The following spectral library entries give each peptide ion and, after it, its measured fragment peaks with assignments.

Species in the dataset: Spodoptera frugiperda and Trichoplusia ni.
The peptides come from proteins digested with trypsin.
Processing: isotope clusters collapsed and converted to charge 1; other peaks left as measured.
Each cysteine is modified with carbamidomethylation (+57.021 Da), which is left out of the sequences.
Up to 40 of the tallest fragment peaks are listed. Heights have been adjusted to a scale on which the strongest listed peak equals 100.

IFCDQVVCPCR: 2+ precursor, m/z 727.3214
120.081 35 Imm-F
175.118 27 y1
192.830 22
233.166 47 a2
259.153 33
300.066 22
326.345 22
394.794 24
405.808 24
432.202 31 y3
592.237 100 y4
691.311 88 y5
790.372 95 y6
1033.461 97 y8
1193.477 29 y9
1194.503 80
Match confidence: very strong

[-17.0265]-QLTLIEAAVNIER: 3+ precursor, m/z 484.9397
129.102 14
175.119 25 y1
187.144 24
197.129 27 a2
200.637 61
203.066 11
215.139 51
243.055 13
243.134 28
303.215 13
356.137 9
376.220 9
384.214 16
386.719 9 y7++
400.268 52
411.246 13
439.254 9 b4
475.724 13
476.236 9
515.291 11
526.273 33
531.281 9 y4
579.363 15
598.335 15
614.847 13 y11++
637.304 9
654.329 40
716.345 11
726.431 100
767.423 16
772.433 13 y7
837.463 14
855.473 33
883.463 25 y8-H2O
901.477 42 y8
908.413 26
969.472 37
1014.555 43 y9
1053.547 14
1115.608 82
Match confidence: very strong

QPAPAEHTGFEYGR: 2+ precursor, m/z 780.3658
169.097 3 internal PA
175.119 2 y1
178.238 3
208.108 11 b2-H2O
209.091 2 b2-NH3
240.134 1 internal APA
260.197 1
279.144 2 b3-H2O
280.130 3 b3-NH3
297.155 5 b3
298.139 3 internal PAE
349.186 2
377.182 8 b4-NH3
395.203 6 y3
435.193 1
448.219 4 b5-NH3
473.280 3
474.717 2 y8-H2O++
483.725 3 y8++
484.233 1
623.179 1
632.294 15 y11++
632.787 10
686.335 2
714.323 5 b7-NH3
728.338 12 y6
762.848 6
763.337 9
772.354 25
829.383 20 y7
966.445 26 y8
1077.462 2 y9-H2O
1095.483 9 y9
1147.511 7 b11-H2O
1166.500 4
1245.565 8 y11-H2O
1263.574 31 y11
1334.618 26 y12
1378.221 2
1541.710 100
Match confidence: very strong

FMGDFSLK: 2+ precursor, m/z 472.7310
120.081 60 Imm-F
129.102 3 y1-H2O
130.087 2 y1-NH3
147.113 7 y1
158.097 4
203.118 78
217.097 1 internal FS-H2O
231.113 2
235.108 2 internal FS
242.187 2 y2-H2O
251.122 56 a2
260.197 10 y2
262.092 2
279.117 4 b2
304.096 3 internal MGD
320.125 5 internal GDF
329.218 1 y3-H2O
330.181 2
347.229 12 y3
355.162 3
362.134 2
388.187 1
389.146 11
407.157 11 internal GDFS
423.169 2 a4
451.165 1 b4
457.209 2
476.288 2 y4-H2O
486.201 2
492.249 3
494.298 21 y4
502.232 4
520.257 2
538.194 2
609.325 4 y5
633.271 1
648.337 3 y6-H2O
666.347 100 y6
779.377 2 y7-H2O
797.388 53 y7
Match confidence: very strong